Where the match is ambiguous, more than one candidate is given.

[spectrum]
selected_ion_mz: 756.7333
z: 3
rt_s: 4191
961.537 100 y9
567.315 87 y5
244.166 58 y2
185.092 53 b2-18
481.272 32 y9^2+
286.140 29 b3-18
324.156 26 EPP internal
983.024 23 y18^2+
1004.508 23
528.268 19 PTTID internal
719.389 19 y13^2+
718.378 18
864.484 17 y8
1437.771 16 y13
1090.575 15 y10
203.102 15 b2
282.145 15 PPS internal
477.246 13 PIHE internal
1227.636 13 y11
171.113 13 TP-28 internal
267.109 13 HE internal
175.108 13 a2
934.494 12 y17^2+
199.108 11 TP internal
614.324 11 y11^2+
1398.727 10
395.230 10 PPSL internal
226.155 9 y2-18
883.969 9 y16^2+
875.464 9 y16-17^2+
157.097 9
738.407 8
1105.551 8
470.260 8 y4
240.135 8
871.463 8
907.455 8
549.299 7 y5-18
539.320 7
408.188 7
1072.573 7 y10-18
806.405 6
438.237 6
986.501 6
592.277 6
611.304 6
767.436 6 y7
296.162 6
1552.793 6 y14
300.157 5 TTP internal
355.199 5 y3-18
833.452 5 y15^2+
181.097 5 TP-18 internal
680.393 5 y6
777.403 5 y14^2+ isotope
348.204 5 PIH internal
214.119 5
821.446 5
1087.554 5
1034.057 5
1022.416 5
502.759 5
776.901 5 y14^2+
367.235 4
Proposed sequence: TTTPTTIDPIHEPPSLPPEPK, high, 99%
Modifications: none | Chemical formula: C102H162N24O34 | Calculated monoisotopic mass: 2267.1685 Da | Matched intensity: 80% | Cleavages seen: 16 of 20 | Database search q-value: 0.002 | Protein match: Bromodomain-containing protein 4 (BRD4, O60885) | Species: Homo sapiens | Peptide ends: one end was not made by the enzyme | Residues whose order the peaks leave open: P9-I10, P18-E19, P20-K21

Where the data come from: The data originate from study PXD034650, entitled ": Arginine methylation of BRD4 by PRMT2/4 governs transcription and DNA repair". The sample was sourced from Homo sapiens. The sample: strain: HEK293T; material: Myc-BRD4 immunoprecipitate gel band; genotype: overexpression of Myc-BRD4. Proteolytic enzyme: trypsin. Acquisition details: instrument Orbitrap Fusion Lumos, fragmentation HCD.